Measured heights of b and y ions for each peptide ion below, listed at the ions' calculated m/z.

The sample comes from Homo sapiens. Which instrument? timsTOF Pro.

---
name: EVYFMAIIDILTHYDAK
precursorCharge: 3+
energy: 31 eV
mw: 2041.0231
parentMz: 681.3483
m_z: [686.877, 734.347, 752.397, 825.932, 847.431, 907.463, 1075.542, 1188.626]
ab: [62.7, 63.7, 58.5, 33.2, 100.0, 53.4, 24.4, 55.4]
label: ["y12++", "y6+", "y13++", "y14++", "y7+", "y15++", "y9+", "y10+"]

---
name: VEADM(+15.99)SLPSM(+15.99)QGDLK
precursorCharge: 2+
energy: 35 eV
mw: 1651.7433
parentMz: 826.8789
m_z: [562.218, 649.250, 762.334, 891.424, 1004.508, 1091.540]
ab: [48.3, 100.0, 82.8, 74.7, 57.5, 73.6]
label: ["b5+", "b6+", "b7+", "y8+", "y9+", "y10+"]

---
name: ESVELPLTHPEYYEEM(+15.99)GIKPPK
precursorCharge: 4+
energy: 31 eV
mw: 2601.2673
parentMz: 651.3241
m_z: [217.082, 244.166, 316.150, 341.218, 393.731, 445.193, 458.252, 469.313, 558.277, 582.397, 604.305, 639.419, 655.330, 786.454, 798.884, 867.414, 869.461, 915.497, 917.938, 1023.006, 1103.573]
ab: [75.6, 45.1, 57.0, 46.1, 53.9, 86.5, 100.0, 46.1, 32.1, 59.1, 31.1, 30.1, 30.1, 34.2, 70.5, 71.0, 9.8, 29.5, 28.5, 38.9, 37.8]
label: ["b2+", "y2+", "b3+", "y3+", "y7++", "b4+", "y8++", "y4+", "b5+", "y5+", "y10++", "y6+", "b6+", "y7+", "y13++", "y14++", "b8+", "y8+", "y15++", "y17++", "b10+"]

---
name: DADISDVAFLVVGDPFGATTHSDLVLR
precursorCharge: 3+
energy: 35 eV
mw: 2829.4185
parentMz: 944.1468
m_z: [288.203, 302.098, 415.182, 502.214, 617.241, 702.414, 707.378, 716.310, 764.891, 787.347, 793.402, 842.936, 892.471, 934.415, 949.013, 1022.547, 1047.499, 1058.065, 1107.599, 1146.568, 1165.113, 1169.627, 1208.629, 1245.636, 1265.171, 1413.749]
ab: [68.2, 57.9, 38.6, 44.8, 48.0, 36.3, 21.1, 4.0, 62.8, 25.6, 100.0, 59.2, 66.4, 33.2, 45.8, 96.9, 29.2, 30.9, 29.6, 24.2, 58.7, 20.6, 4.0, 26.5, 26.9, 19.3]
label: ["y2+", "b3+", "b4+", "b5+", "b6+", "y6+", "y13++", "b7+", "y14++", "b8+", "y15++", "y16++", "y17++", "b9+", "y18++", "y19++", "b10+", "y20++", "y21++", "b11+", "y22++", "y11+", "y23++", "b12+", "y24++", "y13+"]

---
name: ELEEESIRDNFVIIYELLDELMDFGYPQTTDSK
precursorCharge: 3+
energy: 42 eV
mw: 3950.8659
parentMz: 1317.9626
m_z: [234.145, 349.172, 450.219, 551.257, 551.267, 630.262, 731.346, 776.378, 830.378, 844.430, 925.962, 939.442, 996.463, 1103.568, 1143.532, 1225.602, 1258.559, 1405.178, 1507.223]
ab: [41.7, 26.0, 24.5, 46.4, 49.0, 43.2, 51.6, 100.0, 53.7, 34.9, 53.7, 39.1, 96.3, 42.7, 25.5, 16.7, 44.3, 44.8, 32.3]
label: ["y2+", "y3+", "y4+", "b9++", "y5+", "b5+", "b12++", "y7+", "b7+", "b14++", "b15++", "y8+", "y9+", "b18++", "y10+", "b20++", "y11+", "b23++", "b25++"]

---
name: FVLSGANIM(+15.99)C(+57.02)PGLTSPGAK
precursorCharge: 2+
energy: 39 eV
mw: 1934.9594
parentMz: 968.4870
m_z: [247.144, 372.224, 447.260, 459.256, 560.304, 575.319, 689.362, 802.446, 827.462, 949.481, 987.493, 1109.512, 1134.528, 1247.612, 1263.586, 1477.718]
ab: [81.6, 77.9, 97.8, 77.9, 100.0, 80.1, 6.6, 55.1, 68.4, 27.9, 36.0, 41.2, 35.3, 86.8, 42.7, 49.3]
label: ["b2+", "y4+", "b4+", "y5+", "y6+", "b6+", "b7+", "b8+", "y9+", "b9+", "y10+", "b10+", "y11+", "y12+", "b12+", "b14+"]

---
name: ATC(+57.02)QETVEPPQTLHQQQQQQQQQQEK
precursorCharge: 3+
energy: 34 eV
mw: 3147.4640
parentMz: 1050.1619
m_z: [333.123, 790.340, 1052.990, 1115.552, 1180.073, 1344.652]
ab: [77.1, 44.0, 67.9, 87.2, 100.0, 69.7]
label: ["b3+", "b7+", "b18++", "y18++", "y19++", "y22++"]

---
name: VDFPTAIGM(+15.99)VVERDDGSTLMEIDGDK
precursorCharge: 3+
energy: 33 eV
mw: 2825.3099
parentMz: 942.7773
m_z: [631.309, 744.393, 807.355, 890.407, 1010.488, 1098.512, 1233.080, 1254.585]
ab: [65.7, 51.1, 59.9, 44.5, 100.0, 68.6, 39.4, 25.5]
label: ["b6+", "b7+", "y7+", "y16++", "b19++", "y20++", "y23++", "b23++"]